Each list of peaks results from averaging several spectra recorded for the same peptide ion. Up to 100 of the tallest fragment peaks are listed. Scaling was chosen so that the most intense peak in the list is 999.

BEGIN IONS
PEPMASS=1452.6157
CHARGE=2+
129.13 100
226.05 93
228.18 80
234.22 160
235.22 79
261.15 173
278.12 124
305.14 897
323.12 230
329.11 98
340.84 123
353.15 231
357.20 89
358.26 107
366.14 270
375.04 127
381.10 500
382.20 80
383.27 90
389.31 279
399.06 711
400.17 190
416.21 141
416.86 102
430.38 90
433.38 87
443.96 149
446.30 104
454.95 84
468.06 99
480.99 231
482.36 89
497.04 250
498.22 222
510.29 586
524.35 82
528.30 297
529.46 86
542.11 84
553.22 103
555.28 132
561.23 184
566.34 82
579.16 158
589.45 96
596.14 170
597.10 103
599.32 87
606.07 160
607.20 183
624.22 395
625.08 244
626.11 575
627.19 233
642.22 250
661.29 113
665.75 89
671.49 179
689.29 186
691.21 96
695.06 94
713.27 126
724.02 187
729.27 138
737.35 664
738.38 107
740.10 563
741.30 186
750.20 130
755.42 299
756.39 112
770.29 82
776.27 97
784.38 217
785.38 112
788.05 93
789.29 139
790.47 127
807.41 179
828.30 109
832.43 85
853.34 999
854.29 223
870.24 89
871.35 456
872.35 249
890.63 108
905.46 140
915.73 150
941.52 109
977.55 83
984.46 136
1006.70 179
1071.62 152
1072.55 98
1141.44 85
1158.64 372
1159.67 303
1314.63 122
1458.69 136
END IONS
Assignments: y1-H2O+ at 129.13, y2+ at 234.22, b2-H2O+ at 278.12, b3-NH3+ at 366.14, y3+ at 381.10, y3+ M+1 at 382.20, b3+ at 383.27, b4-H3PO4+ at 416.21, y4+ at 468.06, b4-NH3+ at 497.04, y5+ at 555.28, b5-NH3+ at 626.11, b5-NH3+ M+1 at 627.19, a6+ at 729.27, b6-NH3+ at 740.10, b6-NH3+ M+1 at 741.30, y7+ at 784.38, y7+ M+1 at 785.38, b7-NH3+ or y8-H2O+ at 853.34, b7+ at 870.24, y8+ at 871.35, y8+ M+1 at 872.35, y9+ at 984.46, y10+ at 1071.62, y10+ M+1 at 1072.55, y11-NH3+ at 1141.44, y11+ at 1158.64, y11+ M+1 at 1159.67, y13+ at 1314.63, y15+ at 1458.69
Peptide matches:
- QS[Phospho]SMENISTPYQGSGVSSLSNDSSFSK 60%
- QSS[Phospho]MENISTPYQGSGVSSLSNDSSFSK 35%
The peaks do not settle the modification site.

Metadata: Organism(s): Zea mays. The technique used to fragment the peptides was HCD. MS2 resolution: low (0.5 m/z tolerance).